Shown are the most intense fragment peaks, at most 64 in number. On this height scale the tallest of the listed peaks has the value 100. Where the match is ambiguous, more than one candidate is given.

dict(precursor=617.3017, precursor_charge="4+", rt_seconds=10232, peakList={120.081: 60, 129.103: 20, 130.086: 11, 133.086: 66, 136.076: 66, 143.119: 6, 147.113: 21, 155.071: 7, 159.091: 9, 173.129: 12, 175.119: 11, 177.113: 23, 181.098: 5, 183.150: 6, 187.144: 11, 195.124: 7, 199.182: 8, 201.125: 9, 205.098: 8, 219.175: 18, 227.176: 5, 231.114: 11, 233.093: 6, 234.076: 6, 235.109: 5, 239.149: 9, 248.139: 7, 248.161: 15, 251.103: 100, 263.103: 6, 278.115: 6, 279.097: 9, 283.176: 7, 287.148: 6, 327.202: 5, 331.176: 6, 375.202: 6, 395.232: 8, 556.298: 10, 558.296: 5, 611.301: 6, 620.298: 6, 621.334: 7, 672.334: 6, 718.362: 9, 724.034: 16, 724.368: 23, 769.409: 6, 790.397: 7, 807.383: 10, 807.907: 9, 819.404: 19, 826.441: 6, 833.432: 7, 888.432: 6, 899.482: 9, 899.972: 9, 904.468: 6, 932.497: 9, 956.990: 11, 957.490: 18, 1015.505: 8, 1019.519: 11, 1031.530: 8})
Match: NYQFDFLRPQ(deam)HSLFNYFTK, low; else N(deam)YQFDFLRPQHSLFNYFTK, very low; else NYQ(deam)FDFLRPQHSLFNYFTK, very low
Too few site-determining ions to place the modification firmly.
Organism: Homo sapiens
Neutral mass: 2465.178 Da
Fragment ions for the leading candidate: Imm-Y 136.08 | Imm-F 120.08 | y1 147.11 | y1-H2O 129.10 | y6 819.40 | y15++ 957.49 | y2 248.16 | y8 1019.52 | y1-NH3 130.09 | y14++ 899.97 | y7 932.50 | y3 395.23 | internal LFN 375.20 | y13++ 826.44 | y5 672.33 | b2 278.12 | y4 558.30

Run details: The analysed material came from Homo sapiens. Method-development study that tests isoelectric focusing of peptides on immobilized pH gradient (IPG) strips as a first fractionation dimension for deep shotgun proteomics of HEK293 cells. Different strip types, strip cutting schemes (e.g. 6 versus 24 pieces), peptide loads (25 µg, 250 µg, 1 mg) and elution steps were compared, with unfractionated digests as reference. Sample details: run type: fraction series; strain: HEK293; material: cells; dose: 250 µg peptide; fraction: 06. Peptides were generated by digestion with trypsin. Acquired with HCD fragmentation.